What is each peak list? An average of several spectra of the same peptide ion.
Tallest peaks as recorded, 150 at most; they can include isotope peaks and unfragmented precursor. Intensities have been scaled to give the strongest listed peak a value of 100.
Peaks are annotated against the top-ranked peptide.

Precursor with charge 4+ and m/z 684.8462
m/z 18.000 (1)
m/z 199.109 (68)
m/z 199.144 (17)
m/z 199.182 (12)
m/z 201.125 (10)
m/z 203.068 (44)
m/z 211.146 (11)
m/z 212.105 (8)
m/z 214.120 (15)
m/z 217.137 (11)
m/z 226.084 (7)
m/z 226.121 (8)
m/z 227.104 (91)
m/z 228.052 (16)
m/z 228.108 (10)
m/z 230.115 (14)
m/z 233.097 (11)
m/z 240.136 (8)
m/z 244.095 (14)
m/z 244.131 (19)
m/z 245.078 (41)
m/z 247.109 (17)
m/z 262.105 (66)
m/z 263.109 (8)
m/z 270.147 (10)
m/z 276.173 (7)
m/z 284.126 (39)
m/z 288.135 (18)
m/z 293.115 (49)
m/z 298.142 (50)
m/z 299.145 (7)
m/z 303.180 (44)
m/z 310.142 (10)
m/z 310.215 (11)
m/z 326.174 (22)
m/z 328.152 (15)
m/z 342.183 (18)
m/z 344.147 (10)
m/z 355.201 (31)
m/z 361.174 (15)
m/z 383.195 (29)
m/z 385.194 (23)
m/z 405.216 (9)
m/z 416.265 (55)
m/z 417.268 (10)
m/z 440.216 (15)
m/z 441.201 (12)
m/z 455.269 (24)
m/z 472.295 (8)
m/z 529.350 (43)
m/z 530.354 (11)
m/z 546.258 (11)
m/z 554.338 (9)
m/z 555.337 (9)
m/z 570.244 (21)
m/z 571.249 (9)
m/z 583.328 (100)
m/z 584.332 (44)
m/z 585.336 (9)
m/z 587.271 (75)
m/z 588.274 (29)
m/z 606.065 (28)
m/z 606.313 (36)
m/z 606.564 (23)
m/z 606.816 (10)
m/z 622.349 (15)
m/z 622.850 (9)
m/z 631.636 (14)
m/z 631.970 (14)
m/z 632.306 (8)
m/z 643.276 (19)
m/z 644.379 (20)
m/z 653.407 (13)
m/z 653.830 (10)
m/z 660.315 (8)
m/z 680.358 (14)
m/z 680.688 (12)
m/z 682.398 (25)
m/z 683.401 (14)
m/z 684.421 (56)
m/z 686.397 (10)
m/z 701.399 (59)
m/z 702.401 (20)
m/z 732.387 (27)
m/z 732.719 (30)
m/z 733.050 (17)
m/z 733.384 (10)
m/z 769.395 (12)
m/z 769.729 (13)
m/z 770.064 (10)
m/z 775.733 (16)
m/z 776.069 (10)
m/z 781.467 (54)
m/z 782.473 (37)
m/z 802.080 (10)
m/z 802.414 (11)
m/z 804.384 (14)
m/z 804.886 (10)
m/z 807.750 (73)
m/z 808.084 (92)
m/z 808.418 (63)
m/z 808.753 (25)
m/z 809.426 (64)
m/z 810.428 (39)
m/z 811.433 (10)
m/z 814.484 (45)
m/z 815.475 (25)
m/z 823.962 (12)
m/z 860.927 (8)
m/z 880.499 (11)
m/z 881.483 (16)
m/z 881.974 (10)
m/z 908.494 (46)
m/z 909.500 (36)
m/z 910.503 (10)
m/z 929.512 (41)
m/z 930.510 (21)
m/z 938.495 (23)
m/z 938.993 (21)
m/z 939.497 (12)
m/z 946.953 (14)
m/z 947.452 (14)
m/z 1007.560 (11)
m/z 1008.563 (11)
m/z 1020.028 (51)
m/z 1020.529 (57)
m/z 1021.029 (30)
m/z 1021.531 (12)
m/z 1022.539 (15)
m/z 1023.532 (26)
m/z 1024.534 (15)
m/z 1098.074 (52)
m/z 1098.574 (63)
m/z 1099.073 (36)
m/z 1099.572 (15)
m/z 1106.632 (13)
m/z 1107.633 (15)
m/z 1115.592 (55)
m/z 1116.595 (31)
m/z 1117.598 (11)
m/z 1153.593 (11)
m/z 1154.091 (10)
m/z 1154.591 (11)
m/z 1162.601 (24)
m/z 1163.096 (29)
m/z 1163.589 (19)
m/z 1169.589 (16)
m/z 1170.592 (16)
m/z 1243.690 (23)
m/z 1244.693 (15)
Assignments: 303.180 y3 +GAR; 416.265 y4 +I; 529.350 y5 +I; 644.379 y6 +D; 701.399 y7 +G; 814.484 y8 +L; 929.512 y9 +D; 1115.592 y10 +W; 1243.690 y11 +K; 622.349 y11(2+); 823.962 y14(2+) +QFK; 881.483 y15(2+) +D; 938.495 y16(2+) +N; 1020.028 y17(2+) +Y; 680.358 y17(3+); 1098.074 y19(2+) +GV; 732.387 y19(3+); 1162.601 y20(2+) +E; 807.750 y21(3+) +P; 606.065 y21(4+); 203.068 b2 +DS; 1153.593 y20-H2O(2+); 298.142 b3-H2O; 284.126 int. PEG; 383.195 int. PEGV; 546.258 int. PEGVY; 299.145 b3-H2O M+1; 417.268 y4 M+1; 530.354 y5 M+1; 606.313 y21(4+) M+1; 606.564 y21(4+) M+2; 606.816 y21(4+) M+3; 622.850 y11(2+) M+1; 680.688 y17(3+) M+1; 702.401 y7 M+1; 732.719 y19(3+) M+1; 733.050 y19(3+) M+2; 733.384 y19(3+) M+3; 808.084 y21(3+) M+1; 808.418 y21(3+) M+2; 808.753 y21(3+) M+3; 815.475 y8 M+1; 881.974 y15(2+) M+1; 930.510 y9 M+1; 938.993 y16(2+) M+1; 939.497 y16(2+) M+2; 1020.529 y17(2+) M+1; 1021.029 y17(2+) M+2; 1021.531 y17(2+) M+3; 1098.574 y19(2+) M+1; 1099.073 y19(2+) M+2; 1099.572 y19(2+) M+3; 1116.595 y10 M+1; 1117.598 y10 M+2; 1154.091 y20-H2O(2+) M+1; 1154.591 y20-H2O(2+) M+2; 1163.096 y20(2+) M+1; 1163.589 y20(2+) M+2; 1244.693 y11 M+1
ID: DSLPEGVYNDQFKKWDLGDIIGAR
Estimated probability: 99%
Theoretical neutral mass: 2735.3555 Da; Source protein: Lysine--tRNA ligase, heat inducible (lysU, P0A8N5); Residues: 102-125; Organism: Escherichia coli; Residues the ladder does not order: D1-S2, G6-V7, Q11-K13, G22-R24

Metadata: The specimen is from Escherichia coli. Peptide fragmentation: HCD.